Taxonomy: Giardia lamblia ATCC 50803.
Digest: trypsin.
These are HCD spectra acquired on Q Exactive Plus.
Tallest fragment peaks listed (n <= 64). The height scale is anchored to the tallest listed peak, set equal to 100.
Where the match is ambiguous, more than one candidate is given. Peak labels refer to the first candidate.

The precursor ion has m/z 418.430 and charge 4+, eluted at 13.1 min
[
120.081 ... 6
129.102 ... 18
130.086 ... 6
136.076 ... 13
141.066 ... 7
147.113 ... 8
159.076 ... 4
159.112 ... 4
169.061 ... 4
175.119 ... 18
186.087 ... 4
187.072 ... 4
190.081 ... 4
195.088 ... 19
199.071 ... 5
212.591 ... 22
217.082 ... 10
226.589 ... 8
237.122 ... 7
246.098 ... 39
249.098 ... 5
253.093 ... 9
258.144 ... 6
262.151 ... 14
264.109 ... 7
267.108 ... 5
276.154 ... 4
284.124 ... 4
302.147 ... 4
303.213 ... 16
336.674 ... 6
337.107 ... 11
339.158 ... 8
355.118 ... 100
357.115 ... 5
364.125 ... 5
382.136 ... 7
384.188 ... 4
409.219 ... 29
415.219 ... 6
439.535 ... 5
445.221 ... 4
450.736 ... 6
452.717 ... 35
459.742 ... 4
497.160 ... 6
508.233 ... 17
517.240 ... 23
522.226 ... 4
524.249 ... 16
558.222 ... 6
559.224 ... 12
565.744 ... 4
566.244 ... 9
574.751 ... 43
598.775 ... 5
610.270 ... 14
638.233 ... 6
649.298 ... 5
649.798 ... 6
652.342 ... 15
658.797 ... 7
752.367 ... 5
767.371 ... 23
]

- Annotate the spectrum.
  355.118 = b3, 574.751 = y9++, 452.717 = y7++, 409.219 = y3, 517.240 = y8++, 767.371 = y6, 195.088 = b2, 175.119 = y1, 508.233 = y8-H2O++, 524.249 = y4, 652.342 = y5, 610.270 = y10++, 262.151 = y2, 337.107 = b3-H2O, 566.244 = y9-NH3++, 253.093 = internal HD, 226.589 = b4++, 658.797 = y11++, 382.136 = internal DEH, 120.081 = F immonium, 638.233 = b6, 649.798 = y11-H2O++, 497.160 = internal DEHD, 439.535 = y11+++, 267.108 = internal EH, 249.098 = internal EH-H2O, 364.125 = internal DEH-H2O, 565.744 = y9-H2O++, 302.147 = y7+++, 159.076 = internal AD-CO, 284.124 = internal PAD, 384.188 = y6++, 187.072 = internal AD

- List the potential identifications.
  HGC[Carbamidomethyl]PADEHDKDFSR
Posterior probability: 99%
Other possibilities: none close

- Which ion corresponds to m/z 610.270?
  For m/z 610.270, the assignment is y10++: the last 10 residues (ADEHDKDFSR), charge 2+.